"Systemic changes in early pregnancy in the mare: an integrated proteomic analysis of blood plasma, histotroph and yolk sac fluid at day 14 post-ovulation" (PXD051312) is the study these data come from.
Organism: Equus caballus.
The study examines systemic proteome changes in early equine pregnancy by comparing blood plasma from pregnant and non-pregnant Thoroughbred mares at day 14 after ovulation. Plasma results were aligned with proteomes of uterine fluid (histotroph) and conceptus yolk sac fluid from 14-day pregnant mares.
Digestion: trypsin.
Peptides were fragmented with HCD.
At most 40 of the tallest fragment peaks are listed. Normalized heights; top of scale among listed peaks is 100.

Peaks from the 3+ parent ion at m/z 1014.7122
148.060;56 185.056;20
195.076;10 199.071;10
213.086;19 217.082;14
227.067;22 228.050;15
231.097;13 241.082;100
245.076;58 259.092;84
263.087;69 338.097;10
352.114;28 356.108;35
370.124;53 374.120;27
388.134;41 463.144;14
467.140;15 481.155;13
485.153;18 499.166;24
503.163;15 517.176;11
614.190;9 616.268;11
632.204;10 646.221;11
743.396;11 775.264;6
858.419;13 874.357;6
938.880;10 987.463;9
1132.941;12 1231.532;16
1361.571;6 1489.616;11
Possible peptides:
1) KKVEEEDEEDEEEEEEEEEEEEDE	fairly confident
PTMs: none; Elemental formula: C119H176N26O67; Calculated monoisotopic mass: 3041.1164 Da; Mass error: -0.5 ppm; Intensity explained: 46%; Bond coverage: 9 of 23; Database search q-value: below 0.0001; Observed mass: 3041.115 Da; Residues the ladder does not order: K1-E6, E9-D10
Labelled peaks:
148.06	y1+
245.08	y2-H2O+
263.09	y2+
370.12	internal EEE-H2O
374.12	y3-H2O+
388.13	internal EEE
503.16	y4-H2O+
517.18	internal EEEE
616.27	b10++
632.20	y5-H2O+
743.40	b6+
858.42	b7+
874.36	b14++
938.88	b15++
987.46	b8+
1231.53	b10+
1489.62	b12+